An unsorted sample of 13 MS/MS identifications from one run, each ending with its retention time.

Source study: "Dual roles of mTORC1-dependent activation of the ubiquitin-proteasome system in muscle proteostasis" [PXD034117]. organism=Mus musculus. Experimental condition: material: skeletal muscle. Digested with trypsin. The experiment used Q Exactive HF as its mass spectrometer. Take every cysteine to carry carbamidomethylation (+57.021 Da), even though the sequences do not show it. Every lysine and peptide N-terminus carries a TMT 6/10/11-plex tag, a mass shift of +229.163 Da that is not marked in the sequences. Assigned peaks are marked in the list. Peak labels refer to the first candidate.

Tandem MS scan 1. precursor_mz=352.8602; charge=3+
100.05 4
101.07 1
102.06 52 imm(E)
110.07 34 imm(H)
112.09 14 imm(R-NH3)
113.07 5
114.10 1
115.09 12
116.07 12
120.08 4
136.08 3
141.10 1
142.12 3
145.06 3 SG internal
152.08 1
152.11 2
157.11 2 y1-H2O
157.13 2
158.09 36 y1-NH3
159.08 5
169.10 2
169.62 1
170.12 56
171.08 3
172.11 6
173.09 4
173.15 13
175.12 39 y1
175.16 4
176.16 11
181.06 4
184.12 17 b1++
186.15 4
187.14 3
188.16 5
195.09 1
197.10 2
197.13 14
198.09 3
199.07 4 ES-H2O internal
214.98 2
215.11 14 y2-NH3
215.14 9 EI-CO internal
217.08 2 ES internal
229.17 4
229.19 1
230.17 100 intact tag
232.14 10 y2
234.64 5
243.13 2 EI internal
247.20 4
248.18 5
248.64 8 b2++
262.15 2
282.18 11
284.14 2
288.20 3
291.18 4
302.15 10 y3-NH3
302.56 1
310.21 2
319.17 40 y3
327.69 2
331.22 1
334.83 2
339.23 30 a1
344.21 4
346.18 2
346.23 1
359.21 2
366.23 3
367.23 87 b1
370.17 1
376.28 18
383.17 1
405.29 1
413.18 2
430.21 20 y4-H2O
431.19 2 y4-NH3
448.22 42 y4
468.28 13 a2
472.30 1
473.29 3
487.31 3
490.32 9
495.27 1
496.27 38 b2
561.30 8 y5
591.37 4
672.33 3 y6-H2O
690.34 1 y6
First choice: HEIESGR
Chance of being right: 99%
Recorded at 14.1 min

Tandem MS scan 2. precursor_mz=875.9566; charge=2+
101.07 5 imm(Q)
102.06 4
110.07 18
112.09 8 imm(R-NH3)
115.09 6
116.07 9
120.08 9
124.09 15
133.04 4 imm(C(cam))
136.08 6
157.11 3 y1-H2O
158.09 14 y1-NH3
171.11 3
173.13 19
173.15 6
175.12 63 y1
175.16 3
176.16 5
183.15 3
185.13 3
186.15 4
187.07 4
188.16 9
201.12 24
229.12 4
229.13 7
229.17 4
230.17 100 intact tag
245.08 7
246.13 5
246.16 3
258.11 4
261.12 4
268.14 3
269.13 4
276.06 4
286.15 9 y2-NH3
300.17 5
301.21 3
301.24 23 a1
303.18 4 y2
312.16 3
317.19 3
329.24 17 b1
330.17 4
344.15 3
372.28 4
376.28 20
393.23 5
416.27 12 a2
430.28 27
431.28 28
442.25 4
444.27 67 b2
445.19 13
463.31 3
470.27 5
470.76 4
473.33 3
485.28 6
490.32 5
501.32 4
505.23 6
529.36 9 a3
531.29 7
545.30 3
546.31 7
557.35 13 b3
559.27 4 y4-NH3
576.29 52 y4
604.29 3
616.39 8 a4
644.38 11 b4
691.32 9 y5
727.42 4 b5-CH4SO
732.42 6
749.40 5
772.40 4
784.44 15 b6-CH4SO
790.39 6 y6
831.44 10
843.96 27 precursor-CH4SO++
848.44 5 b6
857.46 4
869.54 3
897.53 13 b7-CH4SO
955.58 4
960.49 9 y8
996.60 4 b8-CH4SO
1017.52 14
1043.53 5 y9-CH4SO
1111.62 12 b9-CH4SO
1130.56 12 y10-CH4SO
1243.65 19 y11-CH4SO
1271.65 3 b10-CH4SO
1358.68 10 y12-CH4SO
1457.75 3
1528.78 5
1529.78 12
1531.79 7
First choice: VDISM(+15.99)GLVDCIQR
Chance of being right: 99%
Recorded at 61.2 min

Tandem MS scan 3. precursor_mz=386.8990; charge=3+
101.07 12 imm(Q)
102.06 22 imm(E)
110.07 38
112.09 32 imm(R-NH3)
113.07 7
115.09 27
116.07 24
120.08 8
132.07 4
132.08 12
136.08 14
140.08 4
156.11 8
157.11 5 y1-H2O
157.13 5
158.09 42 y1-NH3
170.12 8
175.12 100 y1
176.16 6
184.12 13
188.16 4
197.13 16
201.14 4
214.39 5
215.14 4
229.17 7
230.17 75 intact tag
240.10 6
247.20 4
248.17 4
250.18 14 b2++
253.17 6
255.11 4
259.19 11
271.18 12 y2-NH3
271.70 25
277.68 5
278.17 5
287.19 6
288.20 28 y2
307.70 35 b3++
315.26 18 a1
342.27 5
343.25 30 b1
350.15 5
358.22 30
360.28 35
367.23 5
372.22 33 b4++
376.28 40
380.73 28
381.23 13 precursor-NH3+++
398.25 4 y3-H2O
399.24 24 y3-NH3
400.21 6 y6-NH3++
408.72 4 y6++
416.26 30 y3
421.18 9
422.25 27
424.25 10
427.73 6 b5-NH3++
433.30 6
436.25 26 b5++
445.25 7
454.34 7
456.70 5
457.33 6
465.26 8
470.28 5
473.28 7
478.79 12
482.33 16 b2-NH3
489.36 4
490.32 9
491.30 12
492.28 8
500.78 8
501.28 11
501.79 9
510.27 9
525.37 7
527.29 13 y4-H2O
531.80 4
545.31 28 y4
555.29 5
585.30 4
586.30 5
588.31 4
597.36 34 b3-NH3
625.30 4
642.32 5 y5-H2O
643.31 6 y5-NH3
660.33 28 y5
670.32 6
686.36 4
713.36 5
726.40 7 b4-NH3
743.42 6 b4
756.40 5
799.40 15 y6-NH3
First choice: LRDEQLR
Chance of being right: 99%
Recorded at 22.4 min

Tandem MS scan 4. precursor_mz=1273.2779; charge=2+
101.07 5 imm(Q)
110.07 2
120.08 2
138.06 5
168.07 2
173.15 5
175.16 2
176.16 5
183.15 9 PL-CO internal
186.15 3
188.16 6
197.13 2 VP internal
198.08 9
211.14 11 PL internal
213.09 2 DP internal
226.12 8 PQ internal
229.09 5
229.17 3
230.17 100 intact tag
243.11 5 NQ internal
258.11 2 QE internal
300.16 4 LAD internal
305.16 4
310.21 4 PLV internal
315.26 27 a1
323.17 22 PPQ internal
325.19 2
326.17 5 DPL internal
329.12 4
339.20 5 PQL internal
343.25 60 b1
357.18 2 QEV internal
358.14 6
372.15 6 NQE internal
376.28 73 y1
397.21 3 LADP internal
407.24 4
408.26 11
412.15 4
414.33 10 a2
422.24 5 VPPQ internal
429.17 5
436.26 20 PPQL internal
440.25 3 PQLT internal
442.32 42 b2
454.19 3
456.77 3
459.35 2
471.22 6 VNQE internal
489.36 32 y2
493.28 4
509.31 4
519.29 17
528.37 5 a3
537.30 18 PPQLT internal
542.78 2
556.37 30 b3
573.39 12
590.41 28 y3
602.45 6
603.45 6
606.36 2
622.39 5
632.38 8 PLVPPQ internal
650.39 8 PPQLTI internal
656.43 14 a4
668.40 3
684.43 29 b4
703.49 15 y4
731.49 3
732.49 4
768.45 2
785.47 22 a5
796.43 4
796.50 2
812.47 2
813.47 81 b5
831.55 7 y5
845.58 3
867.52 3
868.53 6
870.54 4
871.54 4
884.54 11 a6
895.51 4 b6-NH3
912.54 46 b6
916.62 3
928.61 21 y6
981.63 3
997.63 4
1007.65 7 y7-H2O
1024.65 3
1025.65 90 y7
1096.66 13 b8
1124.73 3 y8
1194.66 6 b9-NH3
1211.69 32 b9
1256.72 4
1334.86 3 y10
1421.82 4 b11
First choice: LVNQEVLADPLVPPQLTIK
Chance of being right: 99%
Recorded at 89.4 min

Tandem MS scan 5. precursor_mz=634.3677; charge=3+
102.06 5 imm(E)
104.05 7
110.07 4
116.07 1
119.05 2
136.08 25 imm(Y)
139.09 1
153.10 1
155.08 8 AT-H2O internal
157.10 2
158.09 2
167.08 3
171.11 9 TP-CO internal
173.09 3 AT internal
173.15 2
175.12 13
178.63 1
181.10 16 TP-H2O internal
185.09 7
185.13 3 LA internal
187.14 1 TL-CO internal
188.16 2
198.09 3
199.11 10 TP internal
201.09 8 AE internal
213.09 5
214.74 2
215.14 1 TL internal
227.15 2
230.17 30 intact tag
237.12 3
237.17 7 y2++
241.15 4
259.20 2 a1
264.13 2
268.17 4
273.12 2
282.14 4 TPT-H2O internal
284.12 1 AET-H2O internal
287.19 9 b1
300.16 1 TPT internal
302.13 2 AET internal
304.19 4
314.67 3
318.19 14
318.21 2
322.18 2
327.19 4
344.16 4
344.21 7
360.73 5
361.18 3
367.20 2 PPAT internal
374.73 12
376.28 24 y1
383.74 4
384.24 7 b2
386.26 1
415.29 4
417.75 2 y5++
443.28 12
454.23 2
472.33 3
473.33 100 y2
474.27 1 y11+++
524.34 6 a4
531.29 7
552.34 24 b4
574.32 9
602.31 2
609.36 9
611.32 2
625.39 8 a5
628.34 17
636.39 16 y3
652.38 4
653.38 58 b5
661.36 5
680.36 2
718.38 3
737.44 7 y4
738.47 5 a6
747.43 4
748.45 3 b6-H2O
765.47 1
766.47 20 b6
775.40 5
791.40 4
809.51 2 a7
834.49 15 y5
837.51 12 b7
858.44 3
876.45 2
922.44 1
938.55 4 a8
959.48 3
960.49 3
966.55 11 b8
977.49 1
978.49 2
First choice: GPPATLAETPTYPK
Chance of being right: 99%
Recorded at 53.4 min

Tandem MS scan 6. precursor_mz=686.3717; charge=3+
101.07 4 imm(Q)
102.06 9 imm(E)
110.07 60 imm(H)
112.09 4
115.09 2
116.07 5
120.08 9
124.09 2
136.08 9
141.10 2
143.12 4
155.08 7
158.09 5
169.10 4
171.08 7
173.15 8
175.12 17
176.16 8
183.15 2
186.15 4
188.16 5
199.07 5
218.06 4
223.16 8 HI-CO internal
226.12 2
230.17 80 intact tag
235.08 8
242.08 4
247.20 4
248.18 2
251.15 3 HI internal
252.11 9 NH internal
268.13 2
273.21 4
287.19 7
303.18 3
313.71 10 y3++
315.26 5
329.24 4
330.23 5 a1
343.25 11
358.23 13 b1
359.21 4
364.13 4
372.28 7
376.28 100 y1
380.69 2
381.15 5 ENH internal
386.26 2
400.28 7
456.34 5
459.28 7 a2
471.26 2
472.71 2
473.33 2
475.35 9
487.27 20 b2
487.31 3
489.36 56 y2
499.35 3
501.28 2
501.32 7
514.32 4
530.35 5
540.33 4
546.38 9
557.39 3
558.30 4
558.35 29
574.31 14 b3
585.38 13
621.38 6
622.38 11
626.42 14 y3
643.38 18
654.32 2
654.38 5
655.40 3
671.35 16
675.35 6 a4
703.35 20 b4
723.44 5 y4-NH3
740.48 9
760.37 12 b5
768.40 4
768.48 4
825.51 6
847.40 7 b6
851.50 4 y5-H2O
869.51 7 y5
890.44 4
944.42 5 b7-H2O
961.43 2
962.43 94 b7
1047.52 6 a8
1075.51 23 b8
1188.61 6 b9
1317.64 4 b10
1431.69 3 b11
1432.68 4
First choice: QESEGSDLLENHIK
Chance of being right: 99%
Recorded at 43.2 min

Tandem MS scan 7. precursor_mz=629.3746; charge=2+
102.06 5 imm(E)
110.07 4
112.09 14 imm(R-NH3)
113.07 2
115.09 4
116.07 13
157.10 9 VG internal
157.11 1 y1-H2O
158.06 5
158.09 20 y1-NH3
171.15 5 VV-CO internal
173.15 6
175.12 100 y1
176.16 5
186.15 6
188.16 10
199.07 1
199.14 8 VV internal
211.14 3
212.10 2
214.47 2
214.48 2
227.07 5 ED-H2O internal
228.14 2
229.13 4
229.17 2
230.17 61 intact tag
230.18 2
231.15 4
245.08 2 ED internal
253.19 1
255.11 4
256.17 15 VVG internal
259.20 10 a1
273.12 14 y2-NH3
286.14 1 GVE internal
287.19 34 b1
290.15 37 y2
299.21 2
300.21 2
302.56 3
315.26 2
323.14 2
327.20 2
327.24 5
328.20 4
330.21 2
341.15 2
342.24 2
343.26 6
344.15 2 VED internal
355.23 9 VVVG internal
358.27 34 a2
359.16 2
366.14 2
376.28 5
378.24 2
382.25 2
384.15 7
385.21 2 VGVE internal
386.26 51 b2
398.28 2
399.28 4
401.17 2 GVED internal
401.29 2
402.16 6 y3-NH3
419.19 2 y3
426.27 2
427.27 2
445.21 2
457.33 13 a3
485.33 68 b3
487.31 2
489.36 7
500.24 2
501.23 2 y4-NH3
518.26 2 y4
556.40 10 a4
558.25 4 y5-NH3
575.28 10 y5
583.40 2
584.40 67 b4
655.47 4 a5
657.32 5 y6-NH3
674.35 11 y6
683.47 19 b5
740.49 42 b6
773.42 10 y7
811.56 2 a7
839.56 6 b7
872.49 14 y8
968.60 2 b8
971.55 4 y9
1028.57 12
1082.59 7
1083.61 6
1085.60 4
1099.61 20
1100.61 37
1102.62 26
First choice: GVVVVGVEDR
Chance of being right: 99%
Recorded at 41.4 min

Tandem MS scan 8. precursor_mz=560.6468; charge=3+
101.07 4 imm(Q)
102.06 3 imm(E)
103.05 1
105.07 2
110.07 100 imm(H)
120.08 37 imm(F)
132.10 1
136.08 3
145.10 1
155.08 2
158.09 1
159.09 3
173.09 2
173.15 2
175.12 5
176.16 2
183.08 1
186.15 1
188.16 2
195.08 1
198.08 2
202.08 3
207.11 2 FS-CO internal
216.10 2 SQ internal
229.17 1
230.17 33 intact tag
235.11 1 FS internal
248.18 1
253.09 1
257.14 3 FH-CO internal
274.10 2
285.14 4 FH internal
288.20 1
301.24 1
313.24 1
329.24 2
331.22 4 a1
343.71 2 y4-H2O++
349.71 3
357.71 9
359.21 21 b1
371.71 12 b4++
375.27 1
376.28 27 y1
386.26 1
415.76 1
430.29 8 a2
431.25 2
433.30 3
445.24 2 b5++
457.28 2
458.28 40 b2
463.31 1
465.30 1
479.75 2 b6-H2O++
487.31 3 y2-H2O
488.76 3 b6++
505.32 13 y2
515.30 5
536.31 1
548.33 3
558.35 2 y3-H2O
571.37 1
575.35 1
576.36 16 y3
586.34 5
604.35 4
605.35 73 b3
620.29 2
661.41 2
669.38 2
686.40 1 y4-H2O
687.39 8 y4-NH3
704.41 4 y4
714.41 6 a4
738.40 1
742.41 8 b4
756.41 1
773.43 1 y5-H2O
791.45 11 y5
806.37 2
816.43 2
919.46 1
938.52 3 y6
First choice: EVFHFSQAEK
Chance of being right: 99%
Recorded at 46.0 min

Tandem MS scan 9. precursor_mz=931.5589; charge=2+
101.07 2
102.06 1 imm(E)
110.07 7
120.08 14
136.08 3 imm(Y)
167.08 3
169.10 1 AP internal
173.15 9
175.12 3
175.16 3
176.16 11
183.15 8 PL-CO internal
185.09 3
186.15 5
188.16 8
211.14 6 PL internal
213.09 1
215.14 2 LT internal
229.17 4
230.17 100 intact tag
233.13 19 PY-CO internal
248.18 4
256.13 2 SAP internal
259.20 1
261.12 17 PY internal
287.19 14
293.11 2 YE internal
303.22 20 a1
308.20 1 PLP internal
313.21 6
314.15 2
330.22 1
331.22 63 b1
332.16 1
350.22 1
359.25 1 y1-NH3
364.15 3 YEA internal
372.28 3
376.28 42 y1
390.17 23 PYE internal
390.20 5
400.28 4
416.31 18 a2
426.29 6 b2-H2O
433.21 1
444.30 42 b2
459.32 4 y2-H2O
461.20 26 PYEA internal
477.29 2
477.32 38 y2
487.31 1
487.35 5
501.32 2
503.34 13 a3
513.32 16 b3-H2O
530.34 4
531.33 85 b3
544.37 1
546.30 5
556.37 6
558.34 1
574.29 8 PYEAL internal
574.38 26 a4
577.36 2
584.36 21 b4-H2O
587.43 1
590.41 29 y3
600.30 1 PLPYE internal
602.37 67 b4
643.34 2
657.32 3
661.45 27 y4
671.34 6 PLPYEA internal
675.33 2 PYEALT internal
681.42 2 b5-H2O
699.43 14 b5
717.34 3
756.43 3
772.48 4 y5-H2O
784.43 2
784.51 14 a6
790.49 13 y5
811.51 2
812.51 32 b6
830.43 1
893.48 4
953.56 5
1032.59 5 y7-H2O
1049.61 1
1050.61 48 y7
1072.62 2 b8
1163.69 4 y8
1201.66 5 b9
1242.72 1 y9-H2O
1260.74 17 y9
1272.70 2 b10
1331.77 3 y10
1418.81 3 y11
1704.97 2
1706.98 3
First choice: TISAPLPYEALTK
Chance of being right: 99%
Recorded at 70.7 min

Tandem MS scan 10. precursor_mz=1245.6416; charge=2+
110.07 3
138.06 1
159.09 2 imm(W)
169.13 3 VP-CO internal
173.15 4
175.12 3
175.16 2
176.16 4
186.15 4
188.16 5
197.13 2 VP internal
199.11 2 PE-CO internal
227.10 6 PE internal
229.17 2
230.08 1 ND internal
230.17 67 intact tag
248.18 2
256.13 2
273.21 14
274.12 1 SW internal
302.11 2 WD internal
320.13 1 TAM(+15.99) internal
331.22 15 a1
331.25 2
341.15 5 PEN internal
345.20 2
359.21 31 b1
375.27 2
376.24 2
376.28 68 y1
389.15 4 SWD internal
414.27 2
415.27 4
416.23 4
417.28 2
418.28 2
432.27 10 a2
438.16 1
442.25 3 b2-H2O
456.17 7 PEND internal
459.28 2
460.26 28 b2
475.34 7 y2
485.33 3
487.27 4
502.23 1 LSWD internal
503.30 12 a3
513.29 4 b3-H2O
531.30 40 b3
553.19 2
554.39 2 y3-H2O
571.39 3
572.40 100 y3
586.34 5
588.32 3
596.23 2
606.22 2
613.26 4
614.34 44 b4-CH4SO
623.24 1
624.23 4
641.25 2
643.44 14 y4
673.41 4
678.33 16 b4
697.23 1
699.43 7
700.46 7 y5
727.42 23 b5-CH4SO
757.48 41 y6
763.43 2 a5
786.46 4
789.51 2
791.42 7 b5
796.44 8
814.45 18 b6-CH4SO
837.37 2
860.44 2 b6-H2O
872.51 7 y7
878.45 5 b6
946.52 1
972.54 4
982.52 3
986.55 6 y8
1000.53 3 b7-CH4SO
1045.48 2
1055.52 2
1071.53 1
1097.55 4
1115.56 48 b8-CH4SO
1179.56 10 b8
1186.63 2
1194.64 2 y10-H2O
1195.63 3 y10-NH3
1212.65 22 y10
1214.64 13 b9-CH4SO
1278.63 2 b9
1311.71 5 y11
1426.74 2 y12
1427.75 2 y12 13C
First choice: ETAM(+15.99)LSWDVPENDGGAPVK
Chance of being right: 99%
Recorded at 61.4 min

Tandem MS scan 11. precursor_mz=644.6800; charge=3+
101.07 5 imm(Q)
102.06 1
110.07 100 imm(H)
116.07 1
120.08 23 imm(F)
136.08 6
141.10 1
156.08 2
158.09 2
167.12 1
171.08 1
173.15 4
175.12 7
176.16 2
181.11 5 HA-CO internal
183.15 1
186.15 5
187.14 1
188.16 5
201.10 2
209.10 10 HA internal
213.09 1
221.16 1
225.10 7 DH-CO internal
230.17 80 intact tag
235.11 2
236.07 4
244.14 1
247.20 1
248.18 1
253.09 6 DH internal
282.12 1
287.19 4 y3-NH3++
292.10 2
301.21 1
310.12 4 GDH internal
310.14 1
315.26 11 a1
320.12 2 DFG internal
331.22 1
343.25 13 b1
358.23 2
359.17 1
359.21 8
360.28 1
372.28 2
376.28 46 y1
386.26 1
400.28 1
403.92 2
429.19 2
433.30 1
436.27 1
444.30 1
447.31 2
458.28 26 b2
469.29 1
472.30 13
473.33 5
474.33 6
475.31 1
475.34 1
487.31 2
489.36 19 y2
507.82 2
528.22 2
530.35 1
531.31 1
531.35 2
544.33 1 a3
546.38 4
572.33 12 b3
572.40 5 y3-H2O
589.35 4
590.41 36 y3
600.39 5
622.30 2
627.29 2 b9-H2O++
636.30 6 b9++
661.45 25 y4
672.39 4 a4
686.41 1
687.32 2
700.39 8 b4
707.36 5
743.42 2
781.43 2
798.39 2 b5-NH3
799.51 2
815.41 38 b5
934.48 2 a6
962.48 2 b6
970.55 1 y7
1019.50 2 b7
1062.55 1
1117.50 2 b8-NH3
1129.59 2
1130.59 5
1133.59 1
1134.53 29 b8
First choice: LDNQDFGDHATLK
Chance of being right: 99%
Recorded at 42.8 min

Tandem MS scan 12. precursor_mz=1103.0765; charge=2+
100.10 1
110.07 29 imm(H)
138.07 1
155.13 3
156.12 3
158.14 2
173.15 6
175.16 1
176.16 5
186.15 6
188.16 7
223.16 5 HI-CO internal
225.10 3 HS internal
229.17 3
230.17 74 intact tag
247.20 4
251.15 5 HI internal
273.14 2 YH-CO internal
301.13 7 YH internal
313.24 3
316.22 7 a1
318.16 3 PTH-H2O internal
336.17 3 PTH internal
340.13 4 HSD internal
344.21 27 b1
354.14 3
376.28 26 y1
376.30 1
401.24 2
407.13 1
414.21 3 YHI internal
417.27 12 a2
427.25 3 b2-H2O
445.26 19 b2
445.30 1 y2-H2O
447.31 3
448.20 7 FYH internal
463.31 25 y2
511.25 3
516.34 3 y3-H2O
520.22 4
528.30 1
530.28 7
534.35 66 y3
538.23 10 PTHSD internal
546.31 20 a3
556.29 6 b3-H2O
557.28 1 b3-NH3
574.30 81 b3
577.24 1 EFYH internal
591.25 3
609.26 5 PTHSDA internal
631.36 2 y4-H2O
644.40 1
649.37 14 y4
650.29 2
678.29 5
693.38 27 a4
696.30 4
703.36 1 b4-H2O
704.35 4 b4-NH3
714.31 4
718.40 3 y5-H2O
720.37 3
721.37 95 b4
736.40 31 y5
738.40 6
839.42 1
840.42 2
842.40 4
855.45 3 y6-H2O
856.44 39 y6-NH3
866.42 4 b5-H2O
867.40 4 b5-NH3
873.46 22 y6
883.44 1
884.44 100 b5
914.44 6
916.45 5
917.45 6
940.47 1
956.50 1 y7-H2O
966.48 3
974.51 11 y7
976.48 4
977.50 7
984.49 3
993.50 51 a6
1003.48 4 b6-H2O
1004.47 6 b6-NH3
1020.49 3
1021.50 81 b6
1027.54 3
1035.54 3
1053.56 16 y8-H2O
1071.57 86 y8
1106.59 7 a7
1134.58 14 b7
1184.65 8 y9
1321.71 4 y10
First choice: NTEFYHIPTHSDASK
Chance of being right: 99%
Recorded at 39.9 min

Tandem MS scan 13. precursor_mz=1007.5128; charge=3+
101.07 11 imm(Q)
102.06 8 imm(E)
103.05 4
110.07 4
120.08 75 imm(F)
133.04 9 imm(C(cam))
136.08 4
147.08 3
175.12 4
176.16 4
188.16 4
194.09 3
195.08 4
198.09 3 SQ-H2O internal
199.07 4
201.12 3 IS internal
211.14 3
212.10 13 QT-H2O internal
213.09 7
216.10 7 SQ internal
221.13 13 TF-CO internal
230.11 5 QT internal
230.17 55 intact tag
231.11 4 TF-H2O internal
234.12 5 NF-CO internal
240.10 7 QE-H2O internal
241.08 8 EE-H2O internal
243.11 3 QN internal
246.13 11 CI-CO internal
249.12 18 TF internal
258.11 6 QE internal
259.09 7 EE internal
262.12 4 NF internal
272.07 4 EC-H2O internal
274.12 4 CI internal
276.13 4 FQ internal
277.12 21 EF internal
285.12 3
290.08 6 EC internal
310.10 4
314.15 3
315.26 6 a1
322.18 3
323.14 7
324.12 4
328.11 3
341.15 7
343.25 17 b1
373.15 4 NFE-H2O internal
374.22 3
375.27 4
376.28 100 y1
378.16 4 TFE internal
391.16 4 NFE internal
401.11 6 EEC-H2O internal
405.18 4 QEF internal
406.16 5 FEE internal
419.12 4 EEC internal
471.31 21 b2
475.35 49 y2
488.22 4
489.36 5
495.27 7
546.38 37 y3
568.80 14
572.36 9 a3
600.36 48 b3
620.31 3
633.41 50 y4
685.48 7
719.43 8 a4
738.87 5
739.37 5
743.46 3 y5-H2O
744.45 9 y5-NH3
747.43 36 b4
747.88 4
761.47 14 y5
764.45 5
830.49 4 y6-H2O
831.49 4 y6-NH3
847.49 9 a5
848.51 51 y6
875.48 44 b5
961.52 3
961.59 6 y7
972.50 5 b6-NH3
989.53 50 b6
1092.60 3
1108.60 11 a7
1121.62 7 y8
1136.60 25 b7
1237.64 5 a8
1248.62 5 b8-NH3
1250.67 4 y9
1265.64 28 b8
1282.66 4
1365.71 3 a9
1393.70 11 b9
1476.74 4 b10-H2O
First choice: LQEFQNFEQTFEECISQSAVK
Chance of being right: 99%
Recorded at 91.9 min